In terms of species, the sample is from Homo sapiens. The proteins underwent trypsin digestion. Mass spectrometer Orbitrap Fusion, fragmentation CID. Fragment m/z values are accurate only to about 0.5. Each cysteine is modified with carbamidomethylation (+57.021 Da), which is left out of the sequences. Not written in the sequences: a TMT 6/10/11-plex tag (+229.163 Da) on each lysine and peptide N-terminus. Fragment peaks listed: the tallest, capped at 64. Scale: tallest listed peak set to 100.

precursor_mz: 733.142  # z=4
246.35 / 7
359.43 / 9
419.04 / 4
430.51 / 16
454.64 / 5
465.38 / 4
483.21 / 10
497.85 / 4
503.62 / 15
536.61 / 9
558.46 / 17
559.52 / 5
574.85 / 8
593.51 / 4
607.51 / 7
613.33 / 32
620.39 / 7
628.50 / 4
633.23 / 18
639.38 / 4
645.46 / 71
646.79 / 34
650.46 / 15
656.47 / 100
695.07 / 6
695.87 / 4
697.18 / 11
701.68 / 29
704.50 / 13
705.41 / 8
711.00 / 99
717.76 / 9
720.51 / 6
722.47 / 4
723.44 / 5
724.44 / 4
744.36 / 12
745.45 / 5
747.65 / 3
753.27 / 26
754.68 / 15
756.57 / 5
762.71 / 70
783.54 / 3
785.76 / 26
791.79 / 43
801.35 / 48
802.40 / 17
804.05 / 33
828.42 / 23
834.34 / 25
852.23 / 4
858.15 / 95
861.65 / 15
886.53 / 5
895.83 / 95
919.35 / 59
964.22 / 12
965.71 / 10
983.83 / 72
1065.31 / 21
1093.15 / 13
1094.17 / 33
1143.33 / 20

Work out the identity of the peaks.
246.35	y2 +AR
359.43	y3 +L
430.51	y4 +A
558.46	y5 +Q
645.46	y6 +S
744.36	y7 +V
801.35	y8 +G
593.51	b3 +HII
722.47	b4 +E
419.04	b5++ +N
454.64	b6++ +A
633.23	b7++ +K
697.18	b8++ +Q
754.68	b9++ +D
804.05	b10++ +V
861.65	b11++ +D
613.33	b12+++ +D
983.83	b13++ +E
656.47	b13+++
1065.31	b14++ +Y
1143.33	b16++ +GV
762.71	b16+++
791.79	b17+++ +S
834.34	b18+++ +Q
858.15	b19+++ +A
895.83	b20+++ +L
628.50	y6-NH3
783.54	y8-H2O
704.50	b4-H2O
919.35	b12++ or b21+++
559.52	y5 iso1
705.41	b4-H2O iso1
745.45	y7 iso1
802.40	y8 iso1

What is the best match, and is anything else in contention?
HIIENAKQDVDDEYGVSQALAR
Reliability: 99%
Other possibilities: nothing close